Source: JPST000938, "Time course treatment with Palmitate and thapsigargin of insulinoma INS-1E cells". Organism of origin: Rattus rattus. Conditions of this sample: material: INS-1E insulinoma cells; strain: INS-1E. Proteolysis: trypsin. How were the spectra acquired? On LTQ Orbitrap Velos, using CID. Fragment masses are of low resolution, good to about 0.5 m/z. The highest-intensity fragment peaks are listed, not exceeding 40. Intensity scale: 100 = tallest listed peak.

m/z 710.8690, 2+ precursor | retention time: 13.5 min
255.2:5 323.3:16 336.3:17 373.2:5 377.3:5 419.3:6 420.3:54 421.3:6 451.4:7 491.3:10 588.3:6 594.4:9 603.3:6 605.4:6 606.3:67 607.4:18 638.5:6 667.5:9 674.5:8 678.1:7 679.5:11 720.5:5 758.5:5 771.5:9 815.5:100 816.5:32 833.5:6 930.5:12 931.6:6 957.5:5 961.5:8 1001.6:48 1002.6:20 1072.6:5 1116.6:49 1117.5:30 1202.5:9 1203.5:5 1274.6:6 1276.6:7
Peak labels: {"815.5": "y_8", "606.3": "b_3", "420.3": "b_1", "1001.6": "y_10", "816.5": "y_8 M+1", "1002.6": "y_10 M+1", "607.4": "b_3 M+1", "930.5": "y_9", "491.3": "b_2", "961.5": "b_7", "833.5": "b_6", "931.6": "y_9 M+1", "421.3": "b_1 M+1", "758.5": "y_7", "720.5": "b_5", "373.2": "y_3", "255.2": "y_2-17"}
Assignment: (itraq8)-DADGGLQSTPR - 0.99
Modifications: an iTRAQ 8-plex tag on the N-terminus
Chemical formula: C51[13C]7H97N18[15N]O22
Error: -1.8 ppm
Explained intensity: 63%
Observed mass: 1419.723 Da